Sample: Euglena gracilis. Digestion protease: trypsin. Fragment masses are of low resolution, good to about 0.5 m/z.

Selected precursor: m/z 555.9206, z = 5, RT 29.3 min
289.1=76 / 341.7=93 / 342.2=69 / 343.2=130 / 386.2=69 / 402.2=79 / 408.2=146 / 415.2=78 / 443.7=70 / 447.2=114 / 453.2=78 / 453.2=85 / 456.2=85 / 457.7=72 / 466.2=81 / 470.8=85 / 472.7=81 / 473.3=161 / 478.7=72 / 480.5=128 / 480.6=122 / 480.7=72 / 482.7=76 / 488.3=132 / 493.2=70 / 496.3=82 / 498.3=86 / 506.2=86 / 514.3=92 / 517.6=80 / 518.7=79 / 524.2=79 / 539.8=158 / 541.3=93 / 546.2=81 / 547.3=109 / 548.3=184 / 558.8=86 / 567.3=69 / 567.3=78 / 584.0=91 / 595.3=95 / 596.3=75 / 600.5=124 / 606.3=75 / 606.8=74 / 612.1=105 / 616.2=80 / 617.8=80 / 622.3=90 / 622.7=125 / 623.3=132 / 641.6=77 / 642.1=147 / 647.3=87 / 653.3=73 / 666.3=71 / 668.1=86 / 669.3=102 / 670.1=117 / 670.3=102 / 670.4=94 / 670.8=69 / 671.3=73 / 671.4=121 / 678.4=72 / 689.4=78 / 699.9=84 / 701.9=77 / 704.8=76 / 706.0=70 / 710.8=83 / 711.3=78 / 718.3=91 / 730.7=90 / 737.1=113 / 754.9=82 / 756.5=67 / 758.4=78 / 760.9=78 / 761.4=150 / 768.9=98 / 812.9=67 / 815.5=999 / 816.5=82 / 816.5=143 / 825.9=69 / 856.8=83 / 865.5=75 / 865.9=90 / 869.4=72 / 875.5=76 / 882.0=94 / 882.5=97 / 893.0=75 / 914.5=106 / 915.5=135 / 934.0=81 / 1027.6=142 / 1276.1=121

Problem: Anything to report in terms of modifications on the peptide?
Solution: No, none.

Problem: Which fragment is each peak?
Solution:
y7: 758.4
y8: 815.5
y8²⁺: 408.2
y9: 914.5
y9²⁺: 457.7
y10: 1027.6
b4: 456.2
b6: 671.4
b13²⁺: 711.3
b6-H2O: 653.3
b8-NH3: 882.5
a7: 756.5
b9²⁺ or y10²⁺: 514.3
y17³⁺ or b16³⁺: 584.0
y8 iso1: 816.5

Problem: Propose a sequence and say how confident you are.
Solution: VLQDSKLDKASVHEVVLVGGSTRIPK (confidence 0.99)